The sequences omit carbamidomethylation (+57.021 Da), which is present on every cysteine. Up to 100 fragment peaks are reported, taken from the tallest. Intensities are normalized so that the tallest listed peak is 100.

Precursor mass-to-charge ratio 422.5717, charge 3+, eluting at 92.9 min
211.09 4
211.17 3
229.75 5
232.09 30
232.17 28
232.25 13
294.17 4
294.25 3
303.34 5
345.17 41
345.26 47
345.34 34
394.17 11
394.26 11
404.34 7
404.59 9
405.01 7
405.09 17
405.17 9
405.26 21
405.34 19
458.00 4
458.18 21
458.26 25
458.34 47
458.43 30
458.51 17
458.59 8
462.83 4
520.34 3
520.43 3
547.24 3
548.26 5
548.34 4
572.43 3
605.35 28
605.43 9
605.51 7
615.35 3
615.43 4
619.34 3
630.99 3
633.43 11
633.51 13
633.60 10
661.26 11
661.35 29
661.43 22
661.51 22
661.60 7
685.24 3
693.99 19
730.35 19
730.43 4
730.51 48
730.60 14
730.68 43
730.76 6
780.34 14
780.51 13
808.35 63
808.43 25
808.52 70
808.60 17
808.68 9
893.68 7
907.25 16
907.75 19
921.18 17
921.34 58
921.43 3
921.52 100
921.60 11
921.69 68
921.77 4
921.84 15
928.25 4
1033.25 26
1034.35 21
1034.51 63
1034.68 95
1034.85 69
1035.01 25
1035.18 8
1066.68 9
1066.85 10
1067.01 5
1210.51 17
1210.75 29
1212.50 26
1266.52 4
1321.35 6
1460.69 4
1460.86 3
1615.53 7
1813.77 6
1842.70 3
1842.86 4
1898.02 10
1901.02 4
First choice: DRFELFILGR
Reliability: firm
Modified residues: none; Theoretical neutral mass: 1264.6928 Da; Mass error: +0.4 ppm; Explained intensity: 26%; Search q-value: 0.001; Observed mass: 1264.693 Da; Termini: one end was not made by the enzyme
Marked peaks: y4^2 (229.75), y2 (232.09), y5^2 (303.34), y3 (345.26), b6^2 (405.09), y4 (458.34), a4 (520.34), b4 (548.26), y5 (605.35), b5 (661.35), b6 (808.52), b7 (921.52), b8 (1034.68)

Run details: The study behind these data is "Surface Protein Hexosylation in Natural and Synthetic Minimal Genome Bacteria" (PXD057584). Species in the dataset: Mycoplasmoides genitalium G37 and Mycoplasma mycoides subsp. capri str. GM12. The study tests whether the surface protein hexosylation system, which uses hexoses cleaved from exogenous oligosaccharides, is conserved in minimal-genome mycoplasmas, including the synthetic minimal bacterium JCVI-Syn3A. Membrane-enriched proteins were digested and analysed by LC-MS/MS to find hexosylated peptides and sites. The digesting enzyme was trypsin. The experiment used LTQ Orbitrap Velos Pro as its mass spectrometer. Low-resolution MS/MS; allow 0.5 m/z on fragment masses.